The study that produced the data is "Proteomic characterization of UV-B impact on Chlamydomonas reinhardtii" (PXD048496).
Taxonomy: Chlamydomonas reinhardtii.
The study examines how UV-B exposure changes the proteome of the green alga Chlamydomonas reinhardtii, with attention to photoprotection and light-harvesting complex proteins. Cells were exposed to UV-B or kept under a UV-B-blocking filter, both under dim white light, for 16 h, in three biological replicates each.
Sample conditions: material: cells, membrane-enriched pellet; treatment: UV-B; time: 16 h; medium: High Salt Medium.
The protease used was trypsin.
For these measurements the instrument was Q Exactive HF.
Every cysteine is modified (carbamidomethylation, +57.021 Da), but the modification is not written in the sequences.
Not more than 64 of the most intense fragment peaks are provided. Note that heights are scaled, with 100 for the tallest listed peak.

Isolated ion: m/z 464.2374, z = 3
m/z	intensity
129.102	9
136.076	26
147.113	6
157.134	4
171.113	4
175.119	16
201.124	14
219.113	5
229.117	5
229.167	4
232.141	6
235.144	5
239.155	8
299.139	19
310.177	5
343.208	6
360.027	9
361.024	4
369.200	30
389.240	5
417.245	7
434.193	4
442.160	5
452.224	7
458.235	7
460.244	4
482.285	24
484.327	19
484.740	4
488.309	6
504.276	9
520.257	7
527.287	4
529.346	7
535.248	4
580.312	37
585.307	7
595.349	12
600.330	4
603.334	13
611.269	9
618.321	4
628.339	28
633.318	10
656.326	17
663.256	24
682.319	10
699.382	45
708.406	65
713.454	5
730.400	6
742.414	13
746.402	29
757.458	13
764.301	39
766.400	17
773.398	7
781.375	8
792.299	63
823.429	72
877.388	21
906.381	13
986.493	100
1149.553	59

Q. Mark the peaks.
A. immonium Y at 136.08, y1 at 175.12, y3 at 417.25, int YYD at 442.16, precursor-H2O(3+) at 458.24, y7-H2O(2+) at 484.74, y4 at 580.31, y5 at 708.41, y6 at 823.43, y7 at 986.49, y8 at 1149.55

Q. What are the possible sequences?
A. AAVYYDKYIER - 99%

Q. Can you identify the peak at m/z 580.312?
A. m/z 580.312 = y4; the last 4 residues (YIER), charge 1+.

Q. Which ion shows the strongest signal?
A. m/z: 986.493 | Ion: y7 | Description: the last 7 residues (YDKYIER), charge 1+

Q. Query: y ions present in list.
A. y1, y3, y4, y5, y6, y7 and y8.